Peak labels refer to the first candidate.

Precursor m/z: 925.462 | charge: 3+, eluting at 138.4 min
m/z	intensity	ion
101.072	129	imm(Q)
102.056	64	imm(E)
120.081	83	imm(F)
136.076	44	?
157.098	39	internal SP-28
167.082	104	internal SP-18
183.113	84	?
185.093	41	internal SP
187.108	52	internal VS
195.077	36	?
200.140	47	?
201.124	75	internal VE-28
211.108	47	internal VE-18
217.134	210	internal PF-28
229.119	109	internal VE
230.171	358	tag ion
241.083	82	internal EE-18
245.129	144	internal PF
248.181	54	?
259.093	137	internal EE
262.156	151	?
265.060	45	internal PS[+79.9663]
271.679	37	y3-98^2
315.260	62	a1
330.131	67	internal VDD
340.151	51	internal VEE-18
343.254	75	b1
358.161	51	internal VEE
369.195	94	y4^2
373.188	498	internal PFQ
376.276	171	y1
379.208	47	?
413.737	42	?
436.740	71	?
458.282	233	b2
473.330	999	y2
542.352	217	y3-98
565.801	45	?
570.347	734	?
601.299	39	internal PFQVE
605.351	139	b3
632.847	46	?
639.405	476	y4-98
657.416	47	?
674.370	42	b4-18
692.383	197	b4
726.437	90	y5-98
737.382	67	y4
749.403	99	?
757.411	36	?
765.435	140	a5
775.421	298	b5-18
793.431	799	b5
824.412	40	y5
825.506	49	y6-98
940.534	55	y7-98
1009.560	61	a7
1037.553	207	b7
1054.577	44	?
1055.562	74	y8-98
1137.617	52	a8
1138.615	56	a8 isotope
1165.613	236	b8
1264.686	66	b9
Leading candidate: [+229.1629]-IDFSTPFQVEEVDDVSPS[+79.9663]PK[+229.1629] - 99%
Modified residues: a TMT 6/10/11-plex tag on the N-terminus, phosphorylation on S18 and a TMT 6/10/11-plex tag on K20; Formula: C116[13C]8H191N24[15N]2O43P; Calculated monoisotopic mass: 2773.3505 Da; Share of listed intensity explained: 82%; Bond coverage: 12 of 19; From protein: Synemin (Synm, Q70IV5); Position in protein: 763-782; Residues whose order the peaks leave open: P6-F7, E10-V15, P17-S18

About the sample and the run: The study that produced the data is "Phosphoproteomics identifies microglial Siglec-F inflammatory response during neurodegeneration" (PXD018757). The sample originates from Mus musculus. Recorded for this sample: method: TMT labelled, phosphopeptide enrichment, LC-MS/MS. Protein cleavage by trypsin. Fragmentation type: HCD.